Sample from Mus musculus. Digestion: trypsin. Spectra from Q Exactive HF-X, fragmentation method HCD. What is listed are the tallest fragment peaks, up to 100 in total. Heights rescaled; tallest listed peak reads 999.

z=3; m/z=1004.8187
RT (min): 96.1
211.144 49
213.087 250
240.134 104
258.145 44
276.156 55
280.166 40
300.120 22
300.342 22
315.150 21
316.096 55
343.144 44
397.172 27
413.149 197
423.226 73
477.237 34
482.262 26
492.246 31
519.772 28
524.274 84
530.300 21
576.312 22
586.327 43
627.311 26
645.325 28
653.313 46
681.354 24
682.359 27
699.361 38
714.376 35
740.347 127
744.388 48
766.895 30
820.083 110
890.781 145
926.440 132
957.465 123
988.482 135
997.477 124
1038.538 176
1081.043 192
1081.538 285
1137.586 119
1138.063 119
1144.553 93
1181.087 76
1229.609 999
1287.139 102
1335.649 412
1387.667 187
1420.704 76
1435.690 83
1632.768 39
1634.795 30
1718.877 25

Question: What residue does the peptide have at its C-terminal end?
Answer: K = lysine.

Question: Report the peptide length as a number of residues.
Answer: 27 residues in total.

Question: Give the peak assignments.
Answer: {"internal-PD": 213.09, "b3": 240.13, "y2-H2O": 258.15, "y2": 276.16, "internal-DPS": 300.12, "a4": 315.15, "internal-CPD": 316.10, "b4": 343.14, "internal-PDPS": 397.17, "internal-PCPD": 413.15, "y3": 423.23, "y4": 524.27, "y5": 653.31, "y6": 740.35, "y8": 926.44, "y25+++": 957.47, "y9": 997.48, "y18++": 1081.04, "y18++ M+1": 1081.54, "y19++": 1137.59, "y10": 1144.55, "y20++": 1181.09, "y21++": 1229.61, "y22++": 1287.14, "y23++": 1335.65, "y12": 1420.70, "y25++": 1435.69, "y14": 1632.77}

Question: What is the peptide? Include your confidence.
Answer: AAPCPDPSLSVWRPDIYFASVSETFEK 99%